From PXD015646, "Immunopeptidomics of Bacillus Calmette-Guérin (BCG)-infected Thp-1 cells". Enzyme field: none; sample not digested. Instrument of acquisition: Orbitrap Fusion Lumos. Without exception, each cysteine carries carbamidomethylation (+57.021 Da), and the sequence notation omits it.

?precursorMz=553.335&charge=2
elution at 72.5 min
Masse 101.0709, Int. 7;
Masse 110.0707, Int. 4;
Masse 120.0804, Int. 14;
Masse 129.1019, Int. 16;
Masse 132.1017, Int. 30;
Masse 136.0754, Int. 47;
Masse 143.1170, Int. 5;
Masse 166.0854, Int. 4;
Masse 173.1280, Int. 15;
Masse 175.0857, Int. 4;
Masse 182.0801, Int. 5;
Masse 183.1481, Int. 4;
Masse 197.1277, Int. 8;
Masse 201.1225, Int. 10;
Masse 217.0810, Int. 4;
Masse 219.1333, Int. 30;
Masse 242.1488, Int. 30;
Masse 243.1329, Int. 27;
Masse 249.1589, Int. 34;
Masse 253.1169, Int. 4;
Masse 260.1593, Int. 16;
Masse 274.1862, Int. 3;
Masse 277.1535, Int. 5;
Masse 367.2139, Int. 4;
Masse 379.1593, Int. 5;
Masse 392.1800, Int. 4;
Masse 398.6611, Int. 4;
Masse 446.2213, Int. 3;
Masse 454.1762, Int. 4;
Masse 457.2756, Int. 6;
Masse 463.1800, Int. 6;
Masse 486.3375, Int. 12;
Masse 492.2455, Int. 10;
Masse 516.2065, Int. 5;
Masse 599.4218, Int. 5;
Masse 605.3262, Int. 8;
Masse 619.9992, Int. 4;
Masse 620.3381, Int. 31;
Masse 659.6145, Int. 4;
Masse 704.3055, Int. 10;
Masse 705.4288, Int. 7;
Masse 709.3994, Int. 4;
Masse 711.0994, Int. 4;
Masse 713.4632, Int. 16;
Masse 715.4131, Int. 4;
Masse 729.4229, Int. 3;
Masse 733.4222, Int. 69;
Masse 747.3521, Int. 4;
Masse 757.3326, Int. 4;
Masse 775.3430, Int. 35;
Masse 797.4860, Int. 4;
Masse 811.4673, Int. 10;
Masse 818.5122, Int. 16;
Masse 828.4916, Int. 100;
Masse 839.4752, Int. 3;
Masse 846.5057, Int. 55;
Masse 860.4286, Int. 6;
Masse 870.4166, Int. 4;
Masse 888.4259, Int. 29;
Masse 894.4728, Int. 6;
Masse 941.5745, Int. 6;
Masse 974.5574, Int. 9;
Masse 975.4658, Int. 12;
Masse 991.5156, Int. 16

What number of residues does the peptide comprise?
9 residues long.

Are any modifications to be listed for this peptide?
No.

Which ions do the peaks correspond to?
828.4916 [b7-H2O], 733.4222 [b6], 846.5057 [b7], 136.0754 [imm(Y)], 249.1589 [int YL-CO], 620.3381 [b5], 132.1017 [y1], 242.1488 [y2-H2O], 243.1329 [y2-NH3], 260.1593 [y2], 818.5122 [a7], 173.1280 [int LS-CO], 492.2455 [int LSQY], 201.1225 [int LS], 974.5574 [b8], 705.4288 [a6], 101.0709 [imm(Q)], 457.2756 [b4], 277.1535 [int YL], 379.1593 [int SQY], 715.4131 [b6-H2O], 367.2139 [b6^2+]

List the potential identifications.
KLSQYLIQL (99%)